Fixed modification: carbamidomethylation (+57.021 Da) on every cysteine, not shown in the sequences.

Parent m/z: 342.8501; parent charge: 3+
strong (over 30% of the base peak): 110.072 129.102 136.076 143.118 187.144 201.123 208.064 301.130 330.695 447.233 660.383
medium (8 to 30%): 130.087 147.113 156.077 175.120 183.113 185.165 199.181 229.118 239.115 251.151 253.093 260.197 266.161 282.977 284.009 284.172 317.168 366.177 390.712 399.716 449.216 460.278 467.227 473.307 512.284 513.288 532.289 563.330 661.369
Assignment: DLHTLYHK
How sure: 0.99
Other candidates: -
Bond coverage: 6 of 7; Protein: Golgi-associated PDZ and coiled-coil motif-containing protein (GOPC, Q9HD26); Position in protein: 452-459
Peak assignments: y1 (147.113) | y2 (284.172) | y3 (447.233) | y5 (661.369) | y6^2 (399.716) | b2 (229.118) | b3 (366.177) | b4 (467.227) | y1-H2O (129.102) | y1-NH3 (130.087) | y2-H2O (266.161) | y6-H2O^2 (390.712) | b4-H2O (449.216) | a2 (201.123) | imm(H) (110.072) | imm(Y) (136.076)

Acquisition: Organism of origin: Homo sapiens. The experiment used HCD for fragmentation.